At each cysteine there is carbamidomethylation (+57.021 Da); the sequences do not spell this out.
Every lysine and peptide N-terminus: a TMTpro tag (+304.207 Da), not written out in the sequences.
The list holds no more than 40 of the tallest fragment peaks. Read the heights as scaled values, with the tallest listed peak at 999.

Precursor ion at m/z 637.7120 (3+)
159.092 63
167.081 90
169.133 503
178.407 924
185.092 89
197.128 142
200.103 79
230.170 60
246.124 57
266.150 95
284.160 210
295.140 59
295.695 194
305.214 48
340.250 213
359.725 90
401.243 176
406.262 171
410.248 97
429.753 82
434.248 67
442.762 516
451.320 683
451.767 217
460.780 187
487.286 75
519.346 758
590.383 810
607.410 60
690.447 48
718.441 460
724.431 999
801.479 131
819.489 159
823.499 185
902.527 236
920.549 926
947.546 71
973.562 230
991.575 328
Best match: TIAQTTAPVSWK (prob. 95%); or TIAQTATPVSWK (prob. 5%)
The peaks leave doubt about the order of one residue pair.
Calculated mass: 1910.1122 Da | Precursor error: +1.0 ppm | Backbone bonds with an ion: 9 of 11 | Organism: Homo sapiens | Measured neutral mass: 1910.114 Da
Interpreted peaks under the best match:
159.092,immonium W
169.133,internal-PV-CO
197.128,internal-PV
200.103,internal-AQ
266.150,internal-PVS-H2O
284.160,internal-PVS
305.214,tag ion
406.262,b1
451.320,y1
460.780,y5^2+
519.346,b2
590.383,b3
690.447,a4
718.441,b4
724.431,y3
801.479,b5-H2O
819.489,b5
823.499,y4
902.527,b6-H2O
973.562,b7-H2O
991.575,b7

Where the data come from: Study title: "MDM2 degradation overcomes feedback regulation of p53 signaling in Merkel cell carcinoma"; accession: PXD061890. Taxon: Homo sapiens. Digestion protease: trypsin. Fragmentation was carried out by HCD, with Orbitrap Fusion Lumos as the instrument.